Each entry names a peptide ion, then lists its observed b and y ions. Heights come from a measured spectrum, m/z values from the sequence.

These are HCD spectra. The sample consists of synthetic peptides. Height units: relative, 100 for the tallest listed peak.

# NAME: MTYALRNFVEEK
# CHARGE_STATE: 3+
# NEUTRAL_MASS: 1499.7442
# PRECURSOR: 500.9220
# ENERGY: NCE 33
mz:147.113 ab:32 "y1+"
mz:233.095 ab:22 "b2+"
mz:276.155 ab:38 "y2+"
mz:405.198 ab:13 "y3+"
mz:461.243 ab:3 "y7++"
mz:504.266 ab:6 "y4+"
mz:517.785 ab:12 "y8++"
mz:553.304 ab:40 "y9++"
mz:634.835 ab:100 "y10++"
mz:651.335 ab:2 "y5+"
mz:685.359 ab:89 "y11++"
mz:921.479 ab:2 "y7+"
mz:1034.563 ab:3 "y8+"
mz:1096.561 ab:2 "b9+"
mz:1105.600 ab:6 "y9+"
mz:1225.603 ab:2 "b10+"

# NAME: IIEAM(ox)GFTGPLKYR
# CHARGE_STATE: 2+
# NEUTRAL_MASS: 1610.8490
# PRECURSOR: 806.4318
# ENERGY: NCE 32
mz:175.119 ab:32 "y1+"
mz:227.175 ab:41 "b2+"
mz:338.182 ab:27 "y2+"
mz:356.218 ab:24 "b3+"
mz:427.255 ab:16 "b4+"
mz:466.277 ab:6 "y3+"
mz:519.790 ab:14 "y9++"
mz:593.308 ab:6 "y10++"
mz:628.826 ab:35 "y11++"
mz:676.414 ab:22 "y5+"
mz:693.348 ab:38 "y12++"
mz:733.436 ab:41 "y6+"
mz:749.890 ab:7 "y13++"
mz:834.483 ab:55 "y7+"
mz:981.552 ab:27 "y8+"
mz:1038.573 ab:100 "y9+"
mz:1185.609 ab:23 "y10+"
mz:1256.646 ab:19 "y11+"
mz:1385.688 ab:15 "y12+"

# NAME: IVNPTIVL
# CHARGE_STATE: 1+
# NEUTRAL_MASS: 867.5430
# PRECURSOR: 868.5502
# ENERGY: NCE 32
mz:213.160 ab:52 "b2+"
mz:231.170 ab:10 "y2+"
mz:327.203 ab:100 "b3+"
mz:424.255 ab:8 "b4+"
mz:525.303 ab:68 "b5+"
mz:542.355 ab:58 "y5+"
mz:638.387 ab:34 "b6+"
mz:656.398 ab:6 "y6+"
mz:737.456 ab:9 "b7+"

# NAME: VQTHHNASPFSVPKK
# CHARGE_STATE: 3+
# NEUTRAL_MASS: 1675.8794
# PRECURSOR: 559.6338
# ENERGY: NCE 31
mz:147.113 ab:22 "y1+"
mz:228.134 ab:30 "b2+"
mz:275.208 ab:6 "y2+"
mz:302.154 ab:2 "b5++"
mz:329.182 ab:3 "b3+"
mz:353.218 ab:1 "y6++"
mz:359.175 ab:29 "b6++"
mz:372.261 ab:100 "y3+"
mz:394.694 ab:66 "b7++"
mz:401.745 ab:83 "y7++"
mz:438.210 ab:70 "b8++"
mz:445.261 ab:11 "y8++"
mz:466.241 ab:6 "b4+"
mz:471.329 ab:10 "y4+"
mz:486.736 ab:9 "b9++"
mz:558.361 ab:35 "y5+"
mz:560.270 ab:28 "b10++"
mz:603.300 ab:11 "b5+"
mz:603.786 ab:6 "b11++"
mz:606.330 ab:18 "y11++"
mz:674.860 ab:9 "y12++"
mz:705.429 ab:29 "y6+"
mz:717.343 ab:8 "b6+"
mz:725.383 ab:44 "y13++"
mz:788.380 ab:12 "b7+"
mz:789.413 ab:15 "y14++"
mz:802.482 ab:95 "y7+"
mz:875.412 ab:26 "b8+"
mz:889.514 ab:16 "y8+"
mz:960.551 ab:4 "y9+"
mz:1074.594 ab:5 "y10+"
mz:1206.565 ab:2 "b11+"
mz:1211.653 ab:5 "y11+"
mz:1305.633 ab:2 "b12+"

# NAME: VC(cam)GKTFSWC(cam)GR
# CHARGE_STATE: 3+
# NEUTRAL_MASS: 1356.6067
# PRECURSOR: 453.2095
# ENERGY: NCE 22
mz:232.140 ab:2 "y2+"
mz:260.106 ab:10 "b2+"
mz:289.629 ab:3 "y4++"
mz:333.145 ab:1 "y5++"
mz:390.689 ab:1 "b7++"
mz:392.171 ab:10 "y3+"
mz:483.729 ab:1 "b8++"
mz:521.250 ab:2 "y8++"
mz:549.761 ab:54 "y9++"
mz:629.776 ab:100 "y10++"
mz:665.282 ab:7 "y5+"
mz:780.371 ab:2 "b7+"
mz:812.351 ab:3 "y6+"
mz:913.398 ab:6 "y7+"

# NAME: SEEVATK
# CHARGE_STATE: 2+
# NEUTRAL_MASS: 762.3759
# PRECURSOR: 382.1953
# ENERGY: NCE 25
mz:147.113 ab:6 "y1+"
mz:217.082 ab:49 "b2+"
mz:248.160 ab:12 "y2+"
mz:319.198 ab:19 "y3+"
mz:346.124 ab:9 "b3+"
mz:418.266 ab:20 "y4+"
mz:445.193 ab:2 "b4+"
mz:547.309 ab:100 "y5+"
mz:676.351 ab:12 "y6+"

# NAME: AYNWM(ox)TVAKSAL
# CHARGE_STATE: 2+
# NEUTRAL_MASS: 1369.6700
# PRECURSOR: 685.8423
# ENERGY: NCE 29
mz:132.102 ab:42 "y1+"
mz:203.139 ab:35 "y2+"
mz:235.108 ab:100 "b2+"
mz:290.171 ab:17 "y3+"
mz:349.151 ab:94 "b3+"
mz:418.266 ab:81 "y4+"
mz:418.731 ab:3 "y8++"
mz:489.303 ab:80 "y5+"
mz:511.771 ab:24 "y9++"
mz:535.230 ab:21 "b4+"
mz:541.260 ab:5 "b9++"
mz:568.792 ab:15 "y10++"
mz:584.776 ab:16 "b10++"
mz:588.372 ab:31 "y6+"
mz:620.295 ab:7 "b11++"
mz:650.324 ab:4 "y11++"
mz:682.265 ab:15 "b5+"
mz:689.419 ab:65 "y7+"
mz:783.313 ab:9 "b6+"
mz:836.455 ab:74 "y8+"
mz:882.381 ab:13 "b7+"
mz:953.419 ab:18 "b8+"
mz:1022.534 ab:47 "y9+"
mz:1081.514 ab:2 "b9+"
mz:1136.577 ab:32 "y10+"
mz:1168.546 ab:12 "b10+"
mz:1239.583 ab:11 "b11+"